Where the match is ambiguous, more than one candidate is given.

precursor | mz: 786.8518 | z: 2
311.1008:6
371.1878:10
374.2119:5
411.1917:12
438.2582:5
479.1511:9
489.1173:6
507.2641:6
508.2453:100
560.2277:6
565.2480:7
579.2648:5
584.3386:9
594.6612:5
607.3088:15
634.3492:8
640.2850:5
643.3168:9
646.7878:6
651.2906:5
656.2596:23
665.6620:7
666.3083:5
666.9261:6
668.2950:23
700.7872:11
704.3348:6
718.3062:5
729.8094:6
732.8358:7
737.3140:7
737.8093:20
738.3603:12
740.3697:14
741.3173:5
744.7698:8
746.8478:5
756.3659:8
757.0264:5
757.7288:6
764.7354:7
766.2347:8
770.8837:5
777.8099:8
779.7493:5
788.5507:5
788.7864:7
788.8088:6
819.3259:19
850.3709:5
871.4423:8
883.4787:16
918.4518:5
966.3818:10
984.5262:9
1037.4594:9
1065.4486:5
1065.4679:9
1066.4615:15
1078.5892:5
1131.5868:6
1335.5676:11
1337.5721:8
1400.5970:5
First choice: VHC[Carbamidomethyl]C[Carbamidomethyl]VYFVPPTGH
Est. probability: 0.99
Close rivals: none
Molecular formula: C71H101N19O18S2
Theoretical neutral mass: 1571.7013 Da
Precursor mass error: -7.8 ppm
Matched intensity: 33%
Backbone bonds with an ion: 6 of 12
Stretches of unproven order: H2-V5, P10-H13
Annotation:
311.1008:6 <none>
371.1878:10 <none>
374.2119:5 <none>
411.1917:12 <y4>
438.2582:5 <none>
479.1511:9 <none>
489.1173:6 <none>
507.2641:6 <none>
508.2453:100 <y5>
560.2277:6 <none>
565.2480:7 <none>
579.2648:5 <none>
584.3386:9 <none>
594.6612:5 <none>
607.3088:15 <y6>
634.3492:8 <none>
640.2850:5 <none>
643.3168:9 <none>
646.7878:6 <none>
651.2906:5 <none>
656.2596:23 <b5>
665.6620:7 <none>
666.3083:5 <none>
666.9261:6 <none>
668.2950:23 <none>
700.7872:11 <none>
704.3348:6 <none>
718.3062:5 <none>
729.8094:6 <none>
732.8358:7 <none>
737.3140:7 <y12(2+)>
737.8093:20 <none>
738.3603:12 <none>
740.3697:14 <none>
741.3173:5 <none>
744.7698:8 <none>
746.8478:5 <none>
756.3659:8 <none>
757.0264:5 <none>
757.7288:6 <none>
764.7354:7 <none>
766.2347:8 <none>
770.8837:5 <none>
777.8099:8 <none>
779.7493:5 <none>
788.5507:5 <none>
788.7864:7 <none>
788.8088:6 <none>
819.3259:19 <b6>
850.3709:5 <none>
871.4423:8 <none>
883.4787:16 <none>
918.4518:5 <none>
966.3818:10 <b7>
984.5262:9 <none>
1037.4594:9 <a8>
1065.4486:5 <none>
1065.4679:9 <b8>
1066.4615:15 <none>
1078.5892:5 <none>
1131.5868:6 <none>
1335.5676:11 <none>
1337.5721:8 <none>
1400.5970:5 <none>

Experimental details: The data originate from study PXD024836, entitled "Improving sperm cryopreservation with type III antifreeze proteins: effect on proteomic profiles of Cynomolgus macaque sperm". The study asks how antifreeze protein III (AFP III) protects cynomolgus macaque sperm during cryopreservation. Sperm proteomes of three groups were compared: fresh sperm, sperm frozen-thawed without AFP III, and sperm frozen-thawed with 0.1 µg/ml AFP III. The sample: organism: Macaca fascicularis; material: sperm. The digesting enzyme was trypsin. Source instrument: timsTOF Pro.